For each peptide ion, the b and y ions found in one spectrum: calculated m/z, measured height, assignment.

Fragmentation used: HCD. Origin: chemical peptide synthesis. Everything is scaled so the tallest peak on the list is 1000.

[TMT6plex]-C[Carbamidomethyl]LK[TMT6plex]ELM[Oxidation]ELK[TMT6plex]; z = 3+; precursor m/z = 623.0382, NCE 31
376.276/400 [y1]
390.201/240 [b1]
430.775/240 [b3(2+)]
489.360/480 [y2]
495.296/960 [b4(2+)]
551.838/1000 [b5(2+)]
625.356/400 [b6(2+)]
682.915/160 [y7(2+)]
689.877/440 [b7(2+)]
739.457/280 [y8(2+)]
746.419/400 [b8(2+)]
765.438/360 [y4]
878.522/160 [y5]
989.585/120 [b4]
1007.564/80 [y6]

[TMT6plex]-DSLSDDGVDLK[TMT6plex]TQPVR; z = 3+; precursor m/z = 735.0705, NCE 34
175.119/222 [y1]
345.197/222 [b1]
535.848/1000 [y7(2+)]
671.406/778 [y10(2+)]
728.920/444 [y11(2+)]
747.372/222 [b5]
802.433/111 [b11(2+)]
862.399/333 [b6]
916.986/111 [b13(2+)]
1015.046/111 [b15(2+)]
1133.516/111 [b9]

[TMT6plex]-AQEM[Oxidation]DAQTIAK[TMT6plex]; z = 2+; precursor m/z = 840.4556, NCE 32
301.207/460 [b1]
376.276/710 [y1]
429.266/380 [b2]
447.313/840 [y2]
558.308/460 [b3]
560.397/310 [y3]
661.445/310 [y4]
705.344/90 [b4]
789.503/190 [y5]
820.371/430 [b5]
860.540/1000 [y6]
891.408/100 [b6]
975.567/190 [y7]
1019.467/150 [b7]
1120.514/110 [b8]
1122.603/110 [y8]
1233.598/150 [b9]
1251.645/80 [y9]
1304.635/120 [b10]
1379.704/80 [y10]

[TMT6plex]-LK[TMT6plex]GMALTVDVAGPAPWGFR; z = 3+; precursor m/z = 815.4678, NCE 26
175.119/40 [y1]
331.674/40 [y5(2+)]
343.254/20 [b1]
350.760/20 [b2(2+)]
379.209/20 [y3]
379.270/10 [b3(2+)]
415.719/30 [y7(2+)]
444.230/10 [y8(2+)]
444.791/80 [b4(2+)]
480.309/180 [b5(2+)]
536.851/230 [b6(2+)]
587.375/360 [b7(2+)]
636.909/150 [b8(2+)]
662.341/120 [y5]
694.423/1000 [b9(2+)]
733.378/20 [y6]
743.957/350 [b10(2+)]
779.476/280 [b11(2+)]
807.986/180 [b12(2+)]
830.431/230 [y7]
887.452/390 [y8]
892.031/40 [b14(2+)]
958.489/350 [y9]
1051.575/20 [y18(2+)]
1057.558/160 [y10]
1072.695/40 [b6]
1135.642/10 [b18(2+)]
1172.585/180 [y11]
1271.653/70 [y12]
1372.701/70 [y13]
1387.838/40 [b9]
1485.785/20 [y14]
1556.822/10 [y15]
1614.965/10 [b12]

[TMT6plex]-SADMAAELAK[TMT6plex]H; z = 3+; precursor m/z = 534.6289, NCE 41
156.077/1000 [y1]
257.171/90 [y2(2+)]
292.690/110 [y3(2+)]
317.202/40 [b1]
349.232/70 [y4(2+)]
388.239/50 [b2]
413.753/20 [y5(2+)]
503.266/800 [b3]
513.335/330 [y2]
584.372/300 [y3]
634.307/630 [b4]
697.456/140 [y4]
705.344/610 [b5]
723.905/60 [b10(2+)]
776.381/390 [b6]
826.498/60 [y5]
897.536/50 [y6]
905.424/360 [b7]
968.573/10 [y7]
1018.508/50 [b8]
1089.545/30 [b9]